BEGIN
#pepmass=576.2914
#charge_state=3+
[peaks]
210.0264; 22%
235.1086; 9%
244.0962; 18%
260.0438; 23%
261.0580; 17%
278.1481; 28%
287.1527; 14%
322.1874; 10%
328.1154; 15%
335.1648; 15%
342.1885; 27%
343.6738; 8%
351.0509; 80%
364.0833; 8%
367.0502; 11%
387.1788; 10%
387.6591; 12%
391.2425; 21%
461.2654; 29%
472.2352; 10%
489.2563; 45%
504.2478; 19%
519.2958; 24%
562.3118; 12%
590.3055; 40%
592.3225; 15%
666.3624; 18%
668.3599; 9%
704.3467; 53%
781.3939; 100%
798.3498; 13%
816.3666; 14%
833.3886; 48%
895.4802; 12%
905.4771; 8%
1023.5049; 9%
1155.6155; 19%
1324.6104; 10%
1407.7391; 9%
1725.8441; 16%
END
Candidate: RGQFTNELDFQLMK
Confidence: almost certain, 99%
PTMs: none
Elemental formula: C76H119N21O23S
Mass error: +0.9 ppm
Share of listed intensity explained: 51%
Species: Saccharomyces cerevisiae
Measured neutral mass: 1725.852 Da
Labelled peaks: 391.2425 (y3 +LMK) | 519.2958 (y4 +Q) | 666.3624 (y5 +F) | 781.3939 (y6 +D) | 1023.5049 (y8 +EL) | 342.1885 (b3 +RGQ) | 489.2563 (b4 +F) | 590.3055 (b5 +T) | 704.3467 (b6 +N) | 833.3886 (b7 +E) | 472.2352 (b4-NH3) | 343.6738 (b6-H2O^2) | 816.3666 (b7-NH3) | 562.3118 (a5) | 504.2478 (int. LDFQ)

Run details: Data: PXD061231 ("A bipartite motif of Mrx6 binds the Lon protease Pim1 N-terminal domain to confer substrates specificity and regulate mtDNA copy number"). Organism(s): Saccharomyces cerevisiae. The sample: material: mitochondria. Protease: trypsin. Spectrometer: impact II. Where isotope peaks gave a fragment's charge, it was converted to its singly charged m/z.